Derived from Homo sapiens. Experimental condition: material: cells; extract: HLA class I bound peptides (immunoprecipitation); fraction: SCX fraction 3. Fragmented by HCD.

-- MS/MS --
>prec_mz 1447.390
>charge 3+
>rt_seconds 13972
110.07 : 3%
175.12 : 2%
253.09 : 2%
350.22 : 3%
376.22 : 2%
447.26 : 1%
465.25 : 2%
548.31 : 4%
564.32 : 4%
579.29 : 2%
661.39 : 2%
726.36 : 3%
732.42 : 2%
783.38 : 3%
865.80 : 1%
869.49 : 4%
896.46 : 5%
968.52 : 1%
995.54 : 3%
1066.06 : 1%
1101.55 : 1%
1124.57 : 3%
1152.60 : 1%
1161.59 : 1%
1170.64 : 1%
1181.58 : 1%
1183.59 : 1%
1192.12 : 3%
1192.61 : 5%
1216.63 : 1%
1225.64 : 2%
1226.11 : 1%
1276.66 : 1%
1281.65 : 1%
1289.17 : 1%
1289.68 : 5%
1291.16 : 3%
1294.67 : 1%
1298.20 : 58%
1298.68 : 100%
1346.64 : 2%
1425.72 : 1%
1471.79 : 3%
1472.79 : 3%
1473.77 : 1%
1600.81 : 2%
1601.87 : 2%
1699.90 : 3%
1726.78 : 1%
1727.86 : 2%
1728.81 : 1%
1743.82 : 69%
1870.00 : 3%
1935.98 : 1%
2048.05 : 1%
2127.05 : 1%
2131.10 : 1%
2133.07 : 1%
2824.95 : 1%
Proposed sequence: (+43.01)-ISNASC(+57.02)TTNC(+57.02)LAPLAKVIHDNFGIVEGLMTTVHAITATQK (prob. 0.90)
PTMs: carbamylation on the N-terminus, carbamidomethylation on C6 and carbamidomethylation on C10
Calculated monoisotopic mass: 4339.1763 Da
Backbone bonds with an ion: 14 of 39
Source protein: Glyceraldehyde-3-phosphate dehydrogenase (GAPDH, P04406)
Order taken from the database: I1-K16, V17-I18, H19-D20, N21-F22, G23-I24, G27-M29, T30-V32, T38-K40
Marked peaks:
- y3, 376.22
- y4, 447.26
- y5, 548.31
- y6, 661.39
- y7, 732.42
- y8, 869.49
- y11, 1170.64
- y14, 1471.79
- y15, 1600.81
- y16, 1699.90
- y18, 1870.00
- y20, 2131.10
- y20^2, 1066.06
- y22^2, 1192.12
- y24^2, 1298.20
- y22-NH3^2, 1183.59
- y24-H2O^2, 1289.17
- y24-NH3^2, 1289.68
- b16-NH3, 1728.81
- b32-NH3^2, 1727.86
- int(VIH), 350.22
- int(VIHD), 465.25
- imm(H), 110.07
- y14 isotope, 1472.79